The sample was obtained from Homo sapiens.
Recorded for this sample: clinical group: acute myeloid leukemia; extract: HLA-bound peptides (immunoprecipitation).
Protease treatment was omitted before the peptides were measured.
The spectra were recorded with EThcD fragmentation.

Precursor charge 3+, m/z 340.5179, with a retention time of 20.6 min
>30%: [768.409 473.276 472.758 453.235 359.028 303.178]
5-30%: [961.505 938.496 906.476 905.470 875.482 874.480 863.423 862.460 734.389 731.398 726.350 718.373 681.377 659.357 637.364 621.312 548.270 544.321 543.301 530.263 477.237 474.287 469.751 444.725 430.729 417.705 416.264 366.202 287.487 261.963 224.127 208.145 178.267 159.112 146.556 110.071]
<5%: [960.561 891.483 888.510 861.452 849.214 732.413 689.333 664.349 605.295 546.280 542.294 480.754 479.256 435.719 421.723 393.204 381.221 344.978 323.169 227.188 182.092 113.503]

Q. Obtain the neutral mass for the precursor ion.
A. Multiplying (m/z − 1.00728) by 3 gives a neutral mass of 1018.532 Da.

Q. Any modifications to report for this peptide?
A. None to report.

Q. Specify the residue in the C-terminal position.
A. The residue is leucine or isoleucine (L/I).

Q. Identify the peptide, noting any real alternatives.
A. ERIGAHSHI
Confidence: high

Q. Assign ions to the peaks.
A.
110.071 → immonium H
303.178 → c2
381.221 → b3-H2O
416.264 → c3
435.719 → b8-H2O^2+
444.725 → b8^2+
453.235 → c8^2+
473.276 → c4
477.237 → z4
544.321 → c5
546.280 → y5-H2O
548.270 → z5
605.295 → z6
621.312 → y6
664.349 → b6
681.377 → c6
718.373 → z7
734.389 → y7
768.409 → c7
874.480 → z8
875.482 → z8+H
905.470 → c8